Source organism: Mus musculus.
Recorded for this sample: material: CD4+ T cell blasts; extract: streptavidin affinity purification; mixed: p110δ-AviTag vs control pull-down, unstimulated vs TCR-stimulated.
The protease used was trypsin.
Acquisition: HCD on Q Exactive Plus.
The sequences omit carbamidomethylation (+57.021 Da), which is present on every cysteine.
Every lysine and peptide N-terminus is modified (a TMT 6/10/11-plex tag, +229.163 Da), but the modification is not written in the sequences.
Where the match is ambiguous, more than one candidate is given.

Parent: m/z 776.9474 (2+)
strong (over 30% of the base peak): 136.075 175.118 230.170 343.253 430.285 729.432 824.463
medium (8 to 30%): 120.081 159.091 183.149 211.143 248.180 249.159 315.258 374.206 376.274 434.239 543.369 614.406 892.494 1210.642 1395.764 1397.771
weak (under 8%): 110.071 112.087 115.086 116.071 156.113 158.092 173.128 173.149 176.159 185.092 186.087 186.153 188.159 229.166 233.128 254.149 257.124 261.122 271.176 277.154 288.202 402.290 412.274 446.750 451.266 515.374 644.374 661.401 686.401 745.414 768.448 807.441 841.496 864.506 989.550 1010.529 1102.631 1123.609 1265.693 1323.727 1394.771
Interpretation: LSIADYPLYLR
How sure: very strong
PTMs: only the fixed ones | Precursor mass error: -3.9 ppm | Matched intensity: 80% | Precursor neutral mass: 1551.880 Da
Peak annotations: 175.12 = y1, 288.20 = y2, 451.27 = y3, 661.40 = y5, 824.46 = y6, 1010.53 = y8, 1123.61 = y9, 1210.64 = y10, 343.25 = b1, 430.29 = b2, 543.37 = b3, 614.41 = b4, 729.43 = b5, 892.49 = b6, 989.55 = b7, 1102.63 = b8, 1265.69 = b9, 158.09 = y1-NH3, 271.18 = y2-NH3, 434.24 = y3-NH3, 644.37 = y5-NH3, 807.44 = y6-NH3, 412.27 = b2-H2O, 315.26 = a1, 402.29 = a2, 515.37 = a3, 864.51 = a6, 183.15 = int(PL-CO), 211.14 = int(PL), 233.13 = int(YP-CO), 249.16 = int(LY-CO), 261.12 = int(YP), 277.15 = int(LY), 374.21 = int(YPL), 112.09 = immonium R-NH3, 136.08 = immonium Y, 230.17 = whole tag